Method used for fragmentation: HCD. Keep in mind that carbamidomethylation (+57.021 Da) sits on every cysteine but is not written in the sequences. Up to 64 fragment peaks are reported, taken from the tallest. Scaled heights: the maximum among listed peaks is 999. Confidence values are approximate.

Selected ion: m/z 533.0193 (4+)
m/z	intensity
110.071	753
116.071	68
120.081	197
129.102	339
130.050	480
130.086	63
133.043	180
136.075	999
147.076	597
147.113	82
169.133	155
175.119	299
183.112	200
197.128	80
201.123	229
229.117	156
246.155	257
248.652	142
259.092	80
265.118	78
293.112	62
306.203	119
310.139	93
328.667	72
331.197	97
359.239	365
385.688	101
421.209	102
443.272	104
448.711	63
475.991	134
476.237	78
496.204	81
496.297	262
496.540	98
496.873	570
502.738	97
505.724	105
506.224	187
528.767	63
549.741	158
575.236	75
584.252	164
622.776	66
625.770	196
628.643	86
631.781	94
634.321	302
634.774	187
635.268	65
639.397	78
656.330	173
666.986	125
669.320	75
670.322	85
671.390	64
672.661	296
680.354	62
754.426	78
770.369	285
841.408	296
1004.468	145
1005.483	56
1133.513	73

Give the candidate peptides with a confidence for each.
1. LDGTRKPVEEYANCHLAR: very high, 99%

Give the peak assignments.
  110.071 H immonium
  133.043 C(cam) immonium
  136.075 Y immonium
  169.133 internal PV-CO
  175.119 y1
  197.128 internal PV
  201.123 a2
  229.117 b2
  246.155 y2
  248.652 y4++
  259.092 internal EE
  265.118 internal EY-CO
  293.112 internal EY
  328.667 y5++
  359.239 y3
  385.688 y6++
  421.209 y7++
  443.272 internal GTRK
  475.991 y16++++
  496.297 y4
  502.738 y8++
  528.767 prec-NH3++++
  622.776 y10-H2O++
  628.643 b16+++
  631.781 y10++
  634.321 y16+++
  656.330 y5
  671.390 b6
  672.661 y17+++
  680.354 b12++
  770.369 y6
  841.408 y7
  1004.468 y8
  1133.513 y9